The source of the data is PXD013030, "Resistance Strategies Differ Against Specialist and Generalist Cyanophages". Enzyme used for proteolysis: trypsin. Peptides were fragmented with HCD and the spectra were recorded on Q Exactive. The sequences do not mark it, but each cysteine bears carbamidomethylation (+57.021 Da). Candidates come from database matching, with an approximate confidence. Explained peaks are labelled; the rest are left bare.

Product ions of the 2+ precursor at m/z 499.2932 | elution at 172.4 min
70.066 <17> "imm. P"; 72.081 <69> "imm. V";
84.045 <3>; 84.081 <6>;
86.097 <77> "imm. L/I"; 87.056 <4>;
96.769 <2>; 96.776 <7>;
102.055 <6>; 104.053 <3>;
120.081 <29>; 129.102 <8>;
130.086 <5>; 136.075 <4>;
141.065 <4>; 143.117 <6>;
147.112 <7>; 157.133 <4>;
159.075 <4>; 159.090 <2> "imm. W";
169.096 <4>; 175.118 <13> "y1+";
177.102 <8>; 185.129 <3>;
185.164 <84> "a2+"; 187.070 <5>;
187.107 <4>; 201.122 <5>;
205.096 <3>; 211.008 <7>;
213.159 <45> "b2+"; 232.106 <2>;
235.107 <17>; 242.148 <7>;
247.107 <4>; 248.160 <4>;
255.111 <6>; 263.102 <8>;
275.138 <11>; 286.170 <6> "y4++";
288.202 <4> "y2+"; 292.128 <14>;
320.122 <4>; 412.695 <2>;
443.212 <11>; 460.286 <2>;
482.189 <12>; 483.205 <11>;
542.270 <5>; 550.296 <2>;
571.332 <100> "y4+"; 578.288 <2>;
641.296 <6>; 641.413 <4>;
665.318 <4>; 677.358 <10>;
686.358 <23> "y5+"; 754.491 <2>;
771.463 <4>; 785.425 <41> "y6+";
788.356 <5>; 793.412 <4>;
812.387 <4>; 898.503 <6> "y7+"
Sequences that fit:
* VLVDPWLR: confident, 99%
Elemental formula: C48H76N12O11
Explained intensity: 61%
Bond coverage: 6 of 7
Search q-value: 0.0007
Observed mass: 996.572 Da
Order not shown by the fragments: P5-W6